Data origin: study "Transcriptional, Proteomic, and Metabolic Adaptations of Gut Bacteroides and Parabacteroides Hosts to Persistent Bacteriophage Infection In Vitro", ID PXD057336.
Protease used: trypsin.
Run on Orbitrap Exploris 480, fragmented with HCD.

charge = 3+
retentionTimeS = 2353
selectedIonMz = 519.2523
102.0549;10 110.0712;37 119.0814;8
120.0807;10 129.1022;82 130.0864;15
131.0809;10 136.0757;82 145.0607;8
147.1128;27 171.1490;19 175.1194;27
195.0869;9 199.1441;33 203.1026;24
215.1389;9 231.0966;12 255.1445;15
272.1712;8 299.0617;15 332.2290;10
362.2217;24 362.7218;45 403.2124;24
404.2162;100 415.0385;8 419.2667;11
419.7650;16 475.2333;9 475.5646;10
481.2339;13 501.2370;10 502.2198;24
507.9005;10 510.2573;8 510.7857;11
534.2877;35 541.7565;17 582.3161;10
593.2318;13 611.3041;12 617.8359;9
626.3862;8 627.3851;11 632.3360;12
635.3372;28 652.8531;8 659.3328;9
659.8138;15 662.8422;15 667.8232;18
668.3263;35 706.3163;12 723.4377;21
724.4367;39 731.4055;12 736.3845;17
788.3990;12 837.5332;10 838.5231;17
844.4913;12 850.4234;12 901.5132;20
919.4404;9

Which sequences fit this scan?
NPM[Oxidation]AYLNTTSDKGK (prob. 99%)

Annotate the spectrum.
[(129.1022, "y1-H2O+"), (130.0864, "y1-NH3+"), (136.0757, "immonium Y"), (147.1128, "y1+"), (332.2290, "y3+"), (481.2339, "y13+++"), (534.2877, "y5+"), (593.2318, "b5+"), (635.3372, "y6+"), (706.3163, "b6+"), (736.3845, "y7+"), (850.4234, "y8+")]
Apparently also in the isolation window: HGLVSPSSVR (2+), giving y1+ 175.1194, b2+ 195.0869, y6+ 632.3360, y7+ 731.4055, y8+ 844.4913, y9+ 901.5132